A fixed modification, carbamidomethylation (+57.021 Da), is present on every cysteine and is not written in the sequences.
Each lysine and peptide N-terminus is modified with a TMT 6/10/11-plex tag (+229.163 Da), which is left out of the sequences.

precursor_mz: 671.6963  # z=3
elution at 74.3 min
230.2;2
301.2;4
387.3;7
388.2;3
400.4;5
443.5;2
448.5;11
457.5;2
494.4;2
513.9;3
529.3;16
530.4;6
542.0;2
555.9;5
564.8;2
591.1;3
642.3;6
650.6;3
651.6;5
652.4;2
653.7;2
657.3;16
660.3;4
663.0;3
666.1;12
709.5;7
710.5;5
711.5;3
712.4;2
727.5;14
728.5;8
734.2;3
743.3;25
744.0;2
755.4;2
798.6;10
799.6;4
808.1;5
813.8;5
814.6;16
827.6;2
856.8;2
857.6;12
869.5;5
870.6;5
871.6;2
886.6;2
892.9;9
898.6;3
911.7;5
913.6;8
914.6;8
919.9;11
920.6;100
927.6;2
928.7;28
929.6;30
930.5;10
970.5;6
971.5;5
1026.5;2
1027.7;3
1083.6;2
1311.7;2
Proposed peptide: AVEPTWLTASNARPDR
Certainty: 0.99
Modifications: only the fixed ones | Chemical formula: C85[13C]4H142N25[15N]O27 | Calculated monoisotopic mass: 2012.0642 Da | Precursor mass error: +1.4 ppm | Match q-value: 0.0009 | From protein: DNA polymerase subunit gamma-1 (POLG, P54098) | Neutral mass: 2012.067 Da | Order not fixed by the main ion series: P4-T5, A9-R13, P14-D15
Matched peaks:
ion	m/z
b1	301.2
y3	387.3
y3 isotope	388.2
b2	400.4
y9++	494.4
b3	529.3
b3 isotope	530.4
precursor-H2O+++	666.1
b5-H2O	709.5
b5	727.5
y13++	743.3
y14-H2O++ or y7-NH3	798.6
y8-NH3	869.5
y8	886.6
b6	913.6
b15++	919.9
b7	1026.5
y10-NH3	1083.6

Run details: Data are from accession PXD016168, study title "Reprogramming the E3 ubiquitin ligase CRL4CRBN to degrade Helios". Sample: Homo sapiens. Sample details: run type: fraction series; strain: Jurkat; material: cells; health: T-cell acute lymphoblastic leukemia cell line; time: 4 hours; tmt channels: vehicle (DMSO) x3, ALV1 1 µM, ALV2 1 µM; fraction: 17. Protein digestion was performed with trypsin. Instrument: Orbitrap Fusion Lumos (fragmentation by CID). MS2 resolution: low (0.5 m/z tolerance).